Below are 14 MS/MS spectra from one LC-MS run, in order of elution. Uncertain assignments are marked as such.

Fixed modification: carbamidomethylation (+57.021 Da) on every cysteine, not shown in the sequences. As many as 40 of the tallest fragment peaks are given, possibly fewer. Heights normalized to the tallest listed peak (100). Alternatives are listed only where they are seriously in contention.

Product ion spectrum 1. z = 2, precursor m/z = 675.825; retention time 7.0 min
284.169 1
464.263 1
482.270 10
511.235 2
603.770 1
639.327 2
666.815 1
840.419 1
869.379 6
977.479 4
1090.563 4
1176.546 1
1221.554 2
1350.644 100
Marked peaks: no assignments
Suggested sequence: not identified
Measured neutral mass: 1349.635 Da

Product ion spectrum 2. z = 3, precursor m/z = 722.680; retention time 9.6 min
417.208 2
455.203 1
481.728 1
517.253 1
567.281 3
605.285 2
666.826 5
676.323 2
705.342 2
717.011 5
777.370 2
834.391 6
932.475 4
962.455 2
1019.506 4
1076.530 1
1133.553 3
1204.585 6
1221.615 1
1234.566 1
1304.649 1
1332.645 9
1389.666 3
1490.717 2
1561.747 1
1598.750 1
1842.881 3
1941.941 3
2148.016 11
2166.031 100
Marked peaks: {"962.455": "y8", "481.728": "y8++", "517.253": "y9++ +A", "1133.553": "b10", "567.281": "b10++", "1204.585": "b11 +A", "717.011": "p-NH3+++", "2166.031": "p"}
Suggested sequence: TYPRACAIAEAGWSPM(ox)NVR
Conf.: low
Measured neutral mass: 2165.018 Da

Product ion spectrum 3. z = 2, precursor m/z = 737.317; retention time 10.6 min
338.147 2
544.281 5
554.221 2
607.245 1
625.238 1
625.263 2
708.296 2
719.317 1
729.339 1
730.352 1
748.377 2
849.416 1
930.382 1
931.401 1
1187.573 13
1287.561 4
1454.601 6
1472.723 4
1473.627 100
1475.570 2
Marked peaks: no assignments
Suggested sequence: unidentified
Measured neutral mass: 1472.619 Da

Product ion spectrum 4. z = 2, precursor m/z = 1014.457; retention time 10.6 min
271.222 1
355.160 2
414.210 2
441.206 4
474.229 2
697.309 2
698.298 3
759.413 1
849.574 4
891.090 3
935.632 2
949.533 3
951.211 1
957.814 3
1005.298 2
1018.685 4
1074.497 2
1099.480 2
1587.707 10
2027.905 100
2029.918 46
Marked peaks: no assignments
Suggested sequence: none found
Measured neutral mass: 2026.899 Da

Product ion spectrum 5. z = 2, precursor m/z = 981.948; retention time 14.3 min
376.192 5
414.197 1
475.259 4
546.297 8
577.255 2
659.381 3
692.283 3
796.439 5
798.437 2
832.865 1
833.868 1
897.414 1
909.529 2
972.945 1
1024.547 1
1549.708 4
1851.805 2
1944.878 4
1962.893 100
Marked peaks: no assignments
Suggested sequence: no reliable match
Measured neutral mass: 1961.881 Da

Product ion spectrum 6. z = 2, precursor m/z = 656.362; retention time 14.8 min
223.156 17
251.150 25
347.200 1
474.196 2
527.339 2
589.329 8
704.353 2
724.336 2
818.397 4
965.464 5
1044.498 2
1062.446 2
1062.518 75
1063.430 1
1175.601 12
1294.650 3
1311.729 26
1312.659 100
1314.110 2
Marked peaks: no assignments
Suggested sequence: unknown
Measured neutral mass: 1310.709 Da
Part of the spectrum fits: HLPFNDLETAR (2+), giving b2 251.150, y5 589.329, y6 704.353, b6 724.336, y7 818.397, y8 965.464, y9 1062.518, y10 1175.601

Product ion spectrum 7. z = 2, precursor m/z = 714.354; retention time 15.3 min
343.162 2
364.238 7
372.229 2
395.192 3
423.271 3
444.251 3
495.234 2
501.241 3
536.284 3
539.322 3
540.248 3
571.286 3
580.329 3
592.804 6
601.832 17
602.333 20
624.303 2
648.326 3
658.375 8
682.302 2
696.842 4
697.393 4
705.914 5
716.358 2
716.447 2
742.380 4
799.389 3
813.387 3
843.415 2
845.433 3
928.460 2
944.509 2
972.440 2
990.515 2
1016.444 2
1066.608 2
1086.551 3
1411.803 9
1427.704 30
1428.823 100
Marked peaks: {"742.380": "y6", "843.415": "y7 +T", "592.804": "y10++ +VLE", "343.162": "b3 +DQV", "928.460": "b8", "648.326": "y11-NH3++", "1427.704": "p"}
Suggested sequence: DQVLETLEHDTK
Conf.: medium
Measured neutral mass: 1426.693 Da

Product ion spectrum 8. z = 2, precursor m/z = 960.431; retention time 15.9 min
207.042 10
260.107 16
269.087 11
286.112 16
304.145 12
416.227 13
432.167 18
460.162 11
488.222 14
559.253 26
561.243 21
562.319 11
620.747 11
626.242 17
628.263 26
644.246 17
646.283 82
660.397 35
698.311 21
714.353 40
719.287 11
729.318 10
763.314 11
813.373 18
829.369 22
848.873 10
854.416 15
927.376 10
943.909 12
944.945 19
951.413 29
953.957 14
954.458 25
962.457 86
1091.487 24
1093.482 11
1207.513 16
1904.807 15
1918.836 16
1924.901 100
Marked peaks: no assignments
Suggested sequence: unidentified
Measured neutral mass: 1918.847 Da

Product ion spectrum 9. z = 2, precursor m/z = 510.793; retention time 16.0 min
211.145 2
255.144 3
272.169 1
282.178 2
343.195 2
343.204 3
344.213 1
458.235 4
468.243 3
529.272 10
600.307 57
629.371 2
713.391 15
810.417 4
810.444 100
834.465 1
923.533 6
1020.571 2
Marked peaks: no assignments
Suggested sequence: unknown
Measured neutral mass: 1019.571 Da

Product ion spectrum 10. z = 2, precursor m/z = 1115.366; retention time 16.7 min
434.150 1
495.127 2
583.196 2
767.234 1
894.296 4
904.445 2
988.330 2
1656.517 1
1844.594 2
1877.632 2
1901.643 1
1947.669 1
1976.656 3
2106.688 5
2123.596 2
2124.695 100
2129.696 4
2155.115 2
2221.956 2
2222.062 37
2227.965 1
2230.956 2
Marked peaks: no assignments
Suggested sequence: unknown
Measured neutral mass: 2228.717 Da

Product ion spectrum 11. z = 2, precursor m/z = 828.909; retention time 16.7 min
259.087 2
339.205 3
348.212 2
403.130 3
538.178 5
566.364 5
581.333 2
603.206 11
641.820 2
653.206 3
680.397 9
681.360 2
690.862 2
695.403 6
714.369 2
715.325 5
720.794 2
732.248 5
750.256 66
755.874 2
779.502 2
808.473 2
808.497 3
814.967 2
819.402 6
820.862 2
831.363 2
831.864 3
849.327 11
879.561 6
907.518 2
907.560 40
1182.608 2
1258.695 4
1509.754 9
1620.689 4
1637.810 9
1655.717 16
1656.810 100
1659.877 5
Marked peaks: no assignments
Suggested sequence: no reliable match
Measured neutral mass: 1655.803 Da

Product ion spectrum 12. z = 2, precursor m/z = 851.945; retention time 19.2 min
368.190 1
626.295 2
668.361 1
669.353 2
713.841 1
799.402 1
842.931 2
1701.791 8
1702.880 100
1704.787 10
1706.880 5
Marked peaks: {"626.295": "y5", "668.361": "y12++", "368.190": "b4", "842.931": "p-H2O++", "1702.880": "p"}
Suggested sequence: (pyro)-QAGKPTVAILDNAYMK
Conf.: low
Measured neutral mass: 1701.875 Da

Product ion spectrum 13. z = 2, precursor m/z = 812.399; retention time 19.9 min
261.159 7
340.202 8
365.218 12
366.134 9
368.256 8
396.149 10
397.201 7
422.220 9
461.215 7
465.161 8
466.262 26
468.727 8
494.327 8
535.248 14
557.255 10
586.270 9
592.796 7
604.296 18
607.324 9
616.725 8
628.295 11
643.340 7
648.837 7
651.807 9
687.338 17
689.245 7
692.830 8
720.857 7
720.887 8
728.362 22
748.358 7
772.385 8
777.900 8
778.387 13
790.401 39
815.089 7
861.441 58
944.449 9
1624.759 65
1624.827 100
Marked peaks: no assignments
Suggested sequence: not identified
Measured neutral mass: 1622.783 Da

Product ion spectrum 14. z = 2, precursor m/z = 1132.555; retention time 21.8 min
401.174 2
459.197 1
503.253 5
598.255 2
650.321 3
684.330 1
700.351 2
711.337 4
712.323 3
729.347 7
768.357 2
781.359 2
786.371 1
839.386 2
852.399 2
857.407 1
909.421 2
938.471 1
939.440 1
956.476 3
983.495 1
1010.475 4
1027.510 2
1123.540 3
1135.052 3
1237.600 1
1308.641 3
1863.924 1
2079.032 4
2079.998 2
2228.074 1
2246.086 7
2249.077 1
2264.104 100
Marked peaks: no assignments
Suggested sequence: none found
Measured neutral mass: 2263.095 Da

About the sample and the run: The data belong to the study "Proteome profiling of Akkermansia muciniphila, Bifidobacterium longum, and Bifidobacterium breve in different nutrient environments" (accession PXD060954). Taxon: Akkermansia muciniphila ATCC BAA-835. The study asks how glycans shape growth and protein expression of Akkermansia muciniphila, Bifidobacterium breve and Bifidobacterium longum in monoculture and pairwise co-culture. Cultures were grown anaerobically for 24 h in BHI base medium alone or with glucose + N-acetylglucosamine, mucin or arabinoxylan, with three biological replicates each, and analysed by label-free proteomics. The sample: strain: ATCC BAA-835; treatment: monoculture; medium: BHI base medium; material: cell pellet; time: 24 h. Enzyme: trypsin. Recorded on timsTOF Pro.